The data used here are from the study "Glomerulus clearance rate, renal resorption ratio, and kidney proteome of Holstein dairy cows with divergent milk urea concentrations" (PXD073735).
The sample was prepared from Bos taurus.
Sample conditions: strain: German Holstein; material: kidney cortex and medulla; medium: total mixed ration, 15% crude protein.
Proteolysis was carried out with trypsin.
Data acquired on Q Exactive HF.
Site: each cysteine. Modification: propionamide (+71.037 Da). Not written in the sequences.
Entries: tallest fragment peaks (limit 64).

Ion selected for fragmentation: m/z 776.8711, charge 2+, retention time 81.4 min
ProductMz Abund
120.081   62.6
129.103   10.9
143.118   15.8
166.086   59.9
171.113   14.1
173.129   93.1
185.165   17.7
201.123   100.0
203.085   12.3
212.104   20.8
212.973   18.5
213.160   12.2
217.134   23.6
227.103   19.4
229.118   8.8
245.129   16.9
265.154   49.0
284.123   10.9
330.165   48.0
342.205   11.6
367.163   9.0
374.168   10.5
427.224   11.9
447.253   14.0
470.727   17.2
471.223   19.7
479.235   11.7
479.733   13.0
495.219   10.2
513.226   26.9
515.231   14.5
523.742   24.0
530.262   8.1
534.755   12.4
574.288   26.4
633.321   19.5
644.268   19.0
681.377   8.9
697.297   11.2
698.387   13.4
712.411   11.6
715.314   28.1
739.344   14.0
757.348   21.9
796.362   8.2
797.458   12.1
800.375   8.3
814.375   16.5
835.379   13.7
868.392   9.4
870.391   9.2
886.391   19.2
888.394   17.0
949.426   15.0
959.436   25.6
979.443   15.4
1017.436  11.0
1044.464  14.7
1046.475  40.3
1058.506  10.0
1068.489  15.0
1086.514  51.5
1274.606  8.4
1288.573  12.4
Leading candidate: TVEPFPEGTQMAVF [0.99]
PTMs: none; Chemical formula: C71H105N15O22S; Error: -0.2 ppm; Cleavages seen: 8 of 13; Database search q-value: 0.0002; Protein: Mitochondrial peptide methionine sulfoxide reductase (MSRA, P54149); Taxon: Bos taurus; Order taken from the database: T1-V2, P6-E7, G8-Q10, M11-A12
Fragment matches: 166.086 [y1], 265.154 [y2], 979.443 [y9], 201.123 [b2], 330.165 [b3], 427.224 [b4], 574.288 [b5], 800.375 [b7], 1086.514 [b10], 1288.573 [b12], 1068.489 [b10-H2O], 173.129 [a2], 143.118 [int AV-CO], 171.113 [int AV], 203.085 [int MA], 217.134 [int PF-CO], 227.103 [int EP], 229.118 [int VE], 245.129 [int PF], 284.123 [int PEG], 374.168 [int EPF], 471.223 [int EPFP], 513.226 [int PEGTQ], 644.268 [int PEGTQM], 120.081 [imm F]